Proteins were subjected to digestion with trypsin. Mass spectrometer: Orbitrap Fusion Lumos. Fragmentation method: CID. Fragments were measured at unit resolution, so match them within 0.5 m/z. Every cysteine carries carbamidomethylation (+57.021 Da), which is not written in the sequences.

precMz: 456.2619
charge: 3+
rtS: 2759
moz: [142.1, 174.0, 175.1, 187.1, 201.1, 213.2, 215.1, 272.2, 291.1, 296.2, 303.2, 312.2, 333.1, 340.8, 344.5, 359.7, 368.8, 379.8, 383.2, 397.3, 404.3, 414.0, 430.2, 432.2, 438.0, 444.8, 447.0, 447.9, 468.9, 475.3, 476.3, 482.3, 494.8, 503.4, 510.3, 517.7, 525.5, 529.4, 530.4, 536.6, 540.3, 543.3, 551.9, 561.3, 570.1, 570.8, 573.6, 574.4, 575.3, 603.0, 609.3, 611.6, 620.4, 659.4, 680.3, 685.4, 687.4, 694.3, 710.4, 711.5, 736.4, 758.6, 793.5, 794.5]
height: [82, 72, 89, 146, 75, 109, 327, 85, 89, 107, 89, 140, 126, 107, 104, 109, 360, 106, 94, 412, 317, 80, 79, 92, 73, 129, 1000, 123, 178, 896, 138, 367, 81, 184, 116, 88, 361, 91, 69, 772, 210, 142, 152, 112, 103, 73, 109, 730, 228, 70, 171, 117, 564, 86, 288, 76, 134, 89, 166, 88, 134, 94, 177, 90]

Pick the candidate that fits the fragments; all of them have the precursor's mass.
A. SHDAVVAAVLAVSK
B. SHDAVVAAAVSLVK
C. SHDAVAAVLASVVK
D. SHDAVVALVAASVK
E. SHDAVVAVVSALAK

The answer is D.

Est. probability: 99%
Interpreted peaks:
447.0 b9²⁺
475.3 y5
574.4 y6
397.3 b8²⁺
482.3 b10²⁺
404.3 y4
680.3 b7
575.3 y6 13C
793.5 b8
609.3 b6
312.2 a3
476.3 y5 13C
687.4 y7
333.1 y3
510.3 b5
561.3 b12²⁺
340.8 b7²⁺
379.8 y8²⁺
344.5 y7²⁺
758.6 y8
794.5 b8 13C
517.7 b11²⁺